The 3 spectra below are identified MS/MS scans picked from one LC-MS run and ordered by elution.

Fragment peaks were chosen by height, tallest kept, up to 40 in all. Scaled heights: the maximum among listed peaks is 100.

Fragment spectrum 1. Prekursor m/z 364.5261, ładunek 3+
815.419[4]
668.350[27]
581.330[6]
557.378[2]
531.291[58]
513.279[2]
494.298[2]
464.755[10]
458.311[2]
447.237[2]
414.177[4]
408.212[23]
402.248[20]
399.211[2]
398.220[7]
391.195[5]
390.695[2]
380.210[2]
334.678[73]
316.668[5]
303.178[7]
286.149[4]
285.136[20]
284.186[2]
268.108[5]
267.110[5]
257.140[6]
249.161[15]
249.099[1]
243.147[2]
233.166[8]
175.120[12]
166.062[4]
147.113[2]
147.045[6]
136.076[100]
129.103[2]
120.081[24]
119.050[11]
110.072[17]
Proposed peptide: YLFHEVQR (99%)
Elemental formula: C51H74N14O13 | Monoisotopic mass: 1090.5560 Da | Intensity explained: 86% | Order not shown by the fragments: none
Assigned peaks:
  110.072 H immonium
  120.081 F immonium
  136.076 Y immonium
  175.120 y1
  249.099 int(HE-H2O)
  249.161 a2
  257.140 int(FH-CO)
  267.110 int(HE)
  285.136 int(FH)
  286.149 y2-NH3
  303.178 y2
  334.678 y5^2+
  398.220 int(LFH)
  399.211 y6-H2O^2+
  402.248 y3
  408.212 y6^2+
  414.177 int(FHE)
  464.755 y7^2+
  513.279 y4-H2O
  531.291 y4
  668.350 y5
  815.419 y6

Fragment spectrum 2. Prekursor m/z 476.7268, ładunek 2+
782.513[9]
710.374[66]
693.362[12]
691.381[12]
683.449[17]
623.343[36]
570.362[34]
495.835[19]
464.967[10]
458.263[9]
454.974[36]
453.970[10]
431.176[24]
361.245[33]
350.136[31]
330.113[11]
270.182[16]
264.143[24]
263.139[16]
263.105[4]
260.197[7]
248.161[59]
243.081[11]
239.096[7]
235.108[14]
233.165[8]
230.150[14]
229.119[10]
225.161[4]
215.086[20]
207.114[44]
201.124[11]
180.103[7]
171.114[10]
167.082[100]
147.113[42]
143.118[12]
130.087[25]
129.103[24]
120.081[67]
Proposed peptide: [-17.0265]-QMSFDLTK (99%)
Elemental formula: C42H65N9O14S | Monoisotopic mass: 951.4372 Da | Intensity explained: 57% | Order not shown by the fragments: Q1-M2, F4-D5
Assigned peaks:
  120.081 F immonium
  129.103 y1-H2O
  130.087 y1-NH3
  147.113 y1
  201.124 int(DL-CO)
  207.114 int(SF-CO)
  215.086 a2
  229.119 int(DL)
  230.150 y2-H2O
  235.108 int(SF)
  243.081 b2
  248.161 y2
  263.105 int(FD)
  330.113 b3
  350.136 int(SFD)
  361.245 y3
  458.263 y4-H2O
  623.343 y5
  710.374 y6

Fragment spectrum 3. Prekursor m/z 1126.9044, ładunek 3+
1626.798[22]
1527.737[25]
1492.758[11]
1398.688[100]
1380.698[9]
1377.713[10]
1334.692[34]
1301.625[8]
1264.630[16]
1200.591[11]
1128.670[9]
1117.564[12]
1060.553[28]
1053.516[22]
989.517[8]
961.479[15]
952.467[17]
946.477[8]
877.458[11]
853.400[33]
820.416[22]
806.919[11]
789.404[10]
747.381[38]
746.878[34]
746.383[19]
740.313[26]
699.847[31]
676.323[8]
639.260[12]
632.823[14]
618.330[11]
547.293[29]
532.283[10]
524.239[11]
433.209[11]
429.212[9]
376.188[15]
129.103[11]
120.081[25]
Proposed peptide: KSTMVAQSQVGFIDFIVEPTFTVLTDM[+15.9949]TEK (99%)
Elemental formula: C151H240N34O49S2 | Monoisotopic mass: 3377.6775 Da | Intensity explained: 90% | Order not shown by the fragments: K1-V5, S8-Q9, M27-K30
Assigned peaks:
  120.081 F immonium
  129.103 y1-H2O
  376.188 int(FID)
  433.209 int(GFID)
  524.239 y4
  547.293 b5
  618.330 b6
  632.823 b12^2+
  639.260 y5
  699.847 y12^2+
  740.313 y6
  746.383 b7
  746.878 b14^2+
  747.381 b14^2+ M+1
  789.404 y7-CH4SO
  820.416 b15^2+
  853.400 y7
  952.467 y8
  961.479 b9
  989.517 y9-CH4SO
  1053.516 y9
  1060.553 b10
  1117.564 b11
  1200.591 y10
  1264.630 b12
  1301.625 y11
  1334.692 y12-CH4SO
  1377.713 b13
  1398.688 y12
  1492.758 b14
  1527.737 y13
  1626.798 y14

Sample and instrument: The sample was sourced from Homo sapiens. Peptides were generated by digestion with trypsin. MS2 fragmentation method: HCD.